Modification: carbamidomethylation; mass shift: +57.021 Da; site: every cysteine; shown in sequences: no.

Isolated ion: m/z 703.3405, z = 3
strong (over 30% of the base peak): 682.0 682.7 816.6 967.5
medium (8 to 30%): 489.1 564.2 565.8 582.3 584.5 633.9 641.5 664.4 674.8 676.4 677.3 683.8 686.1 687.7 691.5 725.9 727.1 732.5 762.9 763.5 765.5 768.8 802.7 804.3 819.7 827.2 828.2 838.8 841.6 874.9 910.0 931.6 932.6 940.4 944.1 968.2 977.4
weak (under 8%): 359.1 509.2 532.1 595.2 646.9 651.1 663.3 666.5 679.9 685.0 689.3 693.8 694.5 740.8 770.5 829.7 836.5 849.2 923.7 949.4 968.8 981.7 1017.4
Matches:
#1 (pyro)-QPDLFKDIVNM(ox)LMHHDR, good
#2 (pyro)-QPDLFKDIVNMLM(ox)HHDR, speculative
Modifications: cyclisation to pyroglutamate on the N-terminus and oxidation on M11; Precursor mass error: +0.8 ppm; Intensity explained: 16%; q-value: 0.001; Observed mass: 2107.000 Da; Residues the ladder does not order: Q1-L4, K6-D7, V9-M13
Peak assignments (top candidate):
y4 564.2
y10(2+) 641.5
y12(2+) +KD 762.9
y13(2+) +F 836.5
b7 827.2
b8 +I 940.4
b14(2+) 841.6
b15(2+) +H 910.0
b16(2+) +D 967.5

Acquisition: Digestion protease: trypsin. The method of fragmentation was CID. Fragment m/z values are accurate only to about 0.5.